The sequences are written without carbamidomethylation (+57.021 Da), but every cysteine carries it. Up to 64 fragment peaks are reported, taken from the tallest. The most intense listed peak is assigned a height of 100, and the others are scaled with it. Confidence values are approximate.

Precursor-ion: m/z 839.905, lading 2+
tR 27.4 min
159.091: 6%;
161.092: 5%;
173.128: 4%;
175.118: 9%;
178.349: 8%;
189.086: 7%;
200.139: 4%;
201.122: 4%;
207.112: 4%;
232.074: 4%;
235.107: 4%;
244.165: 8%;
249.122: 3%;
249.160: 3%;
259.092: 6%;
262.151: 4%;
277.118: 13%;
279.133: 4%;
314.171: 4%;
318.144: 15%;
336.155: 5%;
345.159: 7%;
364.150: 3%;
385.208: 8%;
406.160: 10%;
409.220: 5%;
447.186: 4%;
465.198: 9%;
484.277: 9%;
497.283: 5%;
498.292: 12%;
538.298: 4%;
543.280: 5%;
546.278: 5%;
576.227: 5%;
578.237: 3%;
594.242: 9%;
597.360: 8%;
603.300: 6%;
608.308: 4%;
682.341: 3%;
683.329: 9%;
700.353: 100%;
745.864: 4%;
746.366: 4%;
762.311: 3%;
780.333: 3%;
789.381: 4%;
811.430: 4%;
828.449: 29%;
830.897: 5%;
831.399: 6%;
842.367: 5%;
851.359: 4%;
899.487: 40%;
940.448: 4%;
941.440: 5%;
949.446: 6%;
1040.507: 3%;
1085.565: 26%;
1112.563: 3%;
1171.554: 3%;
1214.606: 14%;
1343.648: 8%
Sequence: TSFEEWAKPGHFSR [high, 99%]
Monoisotopic mass: 1677.7900 Da; Backbone bonds with an ion: 13 of 13; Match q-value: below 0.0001; Observed mass: 1677.795 Da
Fragment matches: 700.353 -> y6, 899.487 -> y8, 828.449 -> y7, 1085.565 -> y9, 318.144 -> b3-H2O, 1214.606 -> y10, 277.118 -> int. FE, 406.160 -> int. FEE, 594.242 -> b5, 175.118 -> y1, 683.329 -> y6-NH3, 465.198 -> b4, 1343.648 -> y11, 189.086 -> b2, 603.300 -> y5, 259.092 -> int. EE, 831.399 -> p-H2O^2+ M+1, 159.091 -> imm W, 409.220 -> y3, 576.227 -> b5-H2O, 546.278 -> y4, 336.155 -> b3, 161.092 -> a2, 830.897 -> p-H2O^2+, 543.280 -> y9^2+, 262.151 -> y2, 746.366 -> y12^2+ M+1, 207.112 -> int. SF-CO, 200.139 -> int. AK, 447.186 -> b4-H2O, 851.359 -> b7, 235.107 -> int. SF, 789.381 -> y13^2+, 745.864 -> y12^2+, 682.341 -> y6-H2O, 364.150 -> int. SFE, 249.122 -> int. FE-CO, 762.311 -> b6-H2O

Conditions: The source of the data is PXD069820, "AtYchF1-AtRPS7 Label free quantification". In terms of species, the sample is from Arabidopsis thaliana. Conditions of this sample: material: whole seedlings; time: 11 days old. The sample was digested using trypsin. The fragmentation method was HCD, and the measurements were made on Orbitrap Fusion Lumos.